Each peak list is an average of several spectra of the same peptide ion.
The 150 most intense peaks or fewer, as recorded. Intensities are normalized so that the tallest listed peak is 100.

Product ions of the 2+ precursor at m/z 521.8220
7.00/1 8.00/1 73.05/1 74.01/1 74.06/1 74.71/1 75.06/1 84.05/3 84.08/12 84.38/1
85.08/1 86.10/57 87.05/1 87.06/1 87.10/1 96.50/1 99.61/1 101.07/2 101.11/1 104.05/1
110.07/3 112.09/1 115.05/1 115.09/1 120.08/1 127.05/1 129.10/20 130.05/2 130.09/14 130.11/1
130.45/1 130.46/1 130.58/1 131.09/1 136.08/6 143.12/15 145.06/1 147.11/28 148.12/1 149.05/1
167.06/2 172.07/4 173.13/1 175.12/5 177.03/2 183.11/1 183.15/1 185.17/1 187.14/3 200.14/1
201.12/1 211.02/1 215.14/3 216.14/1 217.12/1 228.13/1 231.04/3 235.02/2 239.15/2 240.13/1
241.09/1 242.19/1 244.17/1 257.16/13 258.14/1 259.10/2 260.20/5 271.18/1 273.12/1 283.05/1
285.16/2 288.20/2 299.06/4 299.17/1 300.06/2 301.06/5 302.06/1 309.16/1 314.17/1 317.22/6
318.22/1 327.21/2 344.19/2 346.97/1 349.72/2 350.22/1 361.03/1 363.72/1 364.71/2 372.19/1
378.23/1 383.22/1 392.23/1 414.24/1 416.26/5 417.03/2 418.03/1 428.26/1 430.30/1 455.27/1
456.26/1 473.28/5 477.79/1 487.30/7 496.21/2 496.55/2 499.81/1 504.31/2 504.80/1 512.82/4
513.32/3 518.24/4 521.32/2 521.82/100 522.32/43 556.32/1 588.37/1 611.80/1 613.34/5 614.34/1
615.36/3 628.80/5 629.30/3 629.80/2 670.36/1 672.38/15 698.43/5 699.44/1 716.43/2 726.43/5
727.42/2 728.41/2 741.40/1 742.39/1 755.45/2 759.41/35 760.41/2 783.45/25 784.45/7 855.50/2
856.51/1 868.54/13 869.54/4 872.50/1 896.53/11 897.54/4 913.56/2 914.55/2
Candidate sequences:
1) AVRGATGLGLK	0.99
PTMs: none
Chemical formula: C45H83N15O13
Calculated mass: 1041.6295 Da
Intensity explained: 64%
Bonds covered: 7 of 10
Protein: Large ribosomal subunit protein bL12 (rplL, P0A7K2)
Residues: 72-82
Species: Escherichia coli
Stretches of unproven order: A1-R3, G4-A5
Interpreted peaks:
ion	m/z
imm. T	74.06
imm. K-NH3	84.08
imm. K-NH3 13C	85.08
imm. L/I	86.10
imm. L/I 13C	87.10
imm. K	101.11
imm. R-NH3	112.09
y1-H2O	129.10
y1-NH3	130.09
y1-H2O 13C	130.11
a2	143.12
y1	147.11
y1 13C	148.12
internal-GLG	228.13
y2-H2O	242.19
y5++	244.17
y2	260.20
y3	317.22
y3 13C	318.22
b3	327.21
b8++	363.72
b9-H2O++	383.22
b9++	392.23
y9-NH3++	428.26
y4	430.30
b5	455.27
y10-NH3++	477.79
prec-H2O++	512.82
prec-H2O++ 13C	513.32
prec++	521.82
prec++ 13C	522.32
b6	556.32
y6	588.37
b7	613.34
b7 13C	614.34
a8	698.43
a8 13C	699.44
y8	716.43
b8	726.43
b8 13C	727.42
a9	755.45
b9	783.45
b9 13C	784.45
y9-NH3	855.50
y9-NH3 13C	856.51
a10	868.54
a10 13C	869.54
b10	896.53
b10 13C	897.54

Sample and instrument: Source organism: Escherichia coli. Fragmentation technique: HCD.